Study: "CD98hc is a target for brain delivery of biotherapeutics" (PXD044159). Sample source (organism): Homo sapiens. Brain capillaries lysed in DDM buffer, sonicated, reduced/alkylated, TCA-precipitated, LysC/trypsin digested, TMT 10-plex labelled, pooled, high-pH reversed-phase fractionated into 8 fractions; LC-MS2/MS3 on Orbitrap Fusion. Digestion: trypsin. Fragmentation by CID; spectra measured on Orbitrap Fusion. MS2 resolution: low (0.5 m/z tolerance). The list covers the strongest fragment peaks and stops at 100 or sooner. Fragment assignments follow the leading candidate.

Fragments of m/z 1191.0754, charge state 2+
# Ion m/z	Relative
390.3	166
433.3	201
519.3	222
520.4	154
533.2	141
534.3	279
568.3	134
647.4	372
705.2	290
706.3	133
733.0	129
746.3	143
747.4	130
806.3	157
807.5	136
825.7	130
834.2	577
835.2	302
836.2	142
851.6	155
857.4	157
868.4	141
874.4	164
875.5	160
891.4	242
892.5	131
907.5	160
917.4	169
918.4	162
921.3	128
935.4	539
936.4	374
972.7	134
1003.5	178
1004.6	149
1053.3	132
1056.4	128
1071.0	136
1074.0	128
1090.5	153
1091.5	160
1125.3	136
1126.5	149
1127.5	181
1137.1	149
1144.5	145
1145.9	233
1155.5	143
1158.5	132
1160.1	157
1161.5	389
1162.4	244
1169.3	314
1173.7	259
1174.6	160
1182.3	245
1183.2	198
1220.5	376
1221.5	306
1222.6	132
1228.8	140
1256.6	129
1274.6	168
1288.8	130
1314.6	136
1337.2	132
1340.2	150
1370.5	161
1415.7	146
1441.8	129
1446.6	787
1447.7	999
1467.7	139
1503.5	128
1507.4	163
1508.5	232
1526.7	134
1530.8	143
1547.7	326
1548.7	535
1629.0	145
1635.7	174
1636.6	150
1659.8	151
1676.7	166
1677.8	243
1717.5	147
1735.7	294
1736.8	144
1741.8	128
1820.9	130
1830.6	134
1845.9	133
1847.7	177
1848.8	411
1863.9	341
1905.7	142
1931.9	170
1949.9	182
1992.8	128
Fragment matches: 1446.6 -> y11, 834.2 -> b4, 935.4 -> b5, 1161.5 -> b7, 1220.5 -> y9, 936.4 -> b5 iso1, 647.4 -> y4, 1547.7 -> y12, 1221.5 -> y9 iso1, 835.2 -> b4 iso1, 705.2 -> b3, 534.3 -> y3, 1182.3 -> precursor-H2O++, 1162.4 -> b7 iso1, 519.3 -> b2, 433.3 -> y2, 1003.5 -> y7, 1847.7 -> b13, 917.4 -> b5-H2O, 1676.7 -> y13, 874.4 -> y6, 1507.4 -> b10, 806.3 -> a4, 746.3 -> y5, 706.3 -> b3 iso1
Rank 1: (+229.16)-C(+57.02)EWETPEGC(+57.02)EQVLTGK(+229.16) - near certain, 99%
Mass error: -3.5 ppm | Backbone bonds with an ion: 11 of 15 | Taxon: Homo sapiens | Precursor neutral mass: 2380.136 Da | Residues whose order the peaks leave open: C1-E2, P6-E7, G8-C9, G15-K16